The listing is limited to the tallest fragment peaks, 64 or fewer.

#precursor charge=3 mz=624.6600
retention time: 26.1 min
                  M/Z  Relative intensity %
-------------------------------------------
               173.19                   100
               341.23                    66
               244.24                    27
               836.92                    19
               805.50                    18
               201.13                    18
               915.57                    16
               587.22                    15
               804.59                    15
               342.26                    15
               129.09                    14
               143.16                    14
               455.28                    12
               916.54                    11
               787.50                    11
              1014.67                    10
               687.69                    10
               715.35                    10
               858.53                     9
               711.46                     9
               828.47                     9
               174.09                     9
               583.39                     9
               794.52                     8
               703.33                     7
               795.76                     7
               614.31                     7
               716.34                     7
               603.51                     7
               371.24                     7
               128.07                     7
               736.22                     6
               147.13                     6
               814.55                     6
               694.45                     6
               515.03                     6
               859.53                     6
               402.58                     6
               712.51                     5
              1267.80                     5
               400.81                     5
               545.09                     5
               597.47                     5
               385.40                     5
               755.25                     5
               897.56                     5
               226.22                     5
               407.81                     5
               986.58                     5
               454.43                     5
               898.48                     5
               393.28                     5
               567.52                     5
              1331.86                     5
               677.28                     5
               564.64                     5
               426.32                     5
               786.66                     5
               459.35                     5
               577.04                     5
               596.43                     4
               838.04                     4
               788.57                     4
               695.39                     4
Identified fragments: {"129.09": "y_1-H2O", "147.13": "y_1", "173.19": "a_2", "201.13": "b_2", "226.22": "y_2-H2O", "244.24": "y_2", "341.23": "y_3", "455.28": "y_4", "583.39": "y_5", "694.45": "y_6-NH3", "711.46": "y_6", "712.51": "y_6 13C", "787.50": "b_7", "788.57": "b_7 13C", "836.92": "y_14++", "858.53": "y_7", "859.53": "y_7 13C", "897.56": "b_8-H2O", "915.57": "b_8", "916.54": "b_8 13C", "1014.67": "b_9"}
Likeliest peptide: TVTVK(+14.02)EDQVM(+15.99)QQNPPK - favoured, 65%; or TVTVKED(+14.02)QVM(+15.99)QQNPPK - outside chance, 15%; or TVTVKE(+14.02)DQVM(+15.99)QQNPPK - outside chance, 10%
Localization is not certain.
Protein match: Myosin-7 (MYH7, P12883)
Location: 68-83
Measured neutral mass: 1870.958 Da

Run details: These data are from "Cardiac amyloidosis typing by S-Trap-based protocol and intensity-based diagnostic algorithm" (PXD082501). The sample was obtained from Homo sapiens. The sample: material: endomyocardial biopsy, amyloid-rich microdissected area; clinical group: cardiac amyloidosis; extract: S-Trap tryptic digest. Digestion was done with trypsin. The spectra come from Orbitrap Fusion, and fragmentation was by HCD. Fragment tolerance: 0.5 m/z.